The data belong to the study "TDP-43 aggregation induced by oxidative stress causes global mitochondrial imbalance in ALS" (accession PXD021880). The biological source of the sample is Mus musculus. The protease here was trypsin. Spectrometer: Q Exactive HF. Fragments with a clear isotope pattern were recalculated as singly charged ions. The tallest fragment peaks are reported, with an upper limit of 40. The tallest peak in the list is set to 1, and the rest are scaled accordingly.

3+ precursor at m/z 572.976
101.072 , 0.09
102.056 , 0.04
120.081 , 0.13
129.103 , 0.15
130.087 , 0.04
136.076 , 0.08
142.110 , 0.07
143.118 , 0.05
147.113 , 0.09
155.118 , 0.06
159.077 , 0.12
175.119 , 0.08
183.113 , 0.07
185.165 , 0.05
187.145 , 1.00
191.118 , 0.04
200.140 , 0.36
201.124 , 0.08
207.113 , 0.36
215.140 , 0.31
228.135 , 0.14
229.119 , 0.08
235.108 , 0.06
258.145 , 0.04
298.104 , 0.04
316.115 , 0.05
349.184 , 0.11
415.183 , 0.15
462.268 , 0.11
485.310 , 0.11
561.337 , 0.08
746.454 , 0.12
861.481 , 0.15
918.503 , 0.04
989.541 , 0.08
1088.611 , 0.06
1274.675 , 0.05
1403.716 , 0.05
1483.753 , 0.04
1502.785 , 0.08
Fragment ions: 175.119 = y1 +R, 349.184 = y3 +SS, 462.268 = y4 +I, 561.337 = y5 +V, 746.454 = y7 +GK, 861.481 = y8 +D, 989.541 = y9 +Q, 1088.611 = y10 +V, 1274.675 = y11 +E[Carbamidomethyl], 1403.716 = y12 +E, 1502.785 = y13 +V, 215.140 = b2 +TI, 187.145 = a2, 183.113 = internal IS-H2O, 200.140 = internal VQ-CO, 201.124 = internal IS, 228.135 = internal VQ, 229.119 = internal VE, 298.104 = internal EE[Carbamidomethyl]-H2O, 316.115 = internal EE[Carbamidomethyl], 415.183 = internal VEE[Carbamidomethyl], 101.072 = Q immonium, 102.056 = E immonium
Rank 1: TIVEE[Carbamidomethyl]VQDGKVISSR
Match confidence: tentative, 60%
Runners-up: TIVE[Carbamidomethyl]EVQDGKVISSR [speculative, 15%]
These differ only in where the modification sits.
Measured neutral mass: 1715.906 Da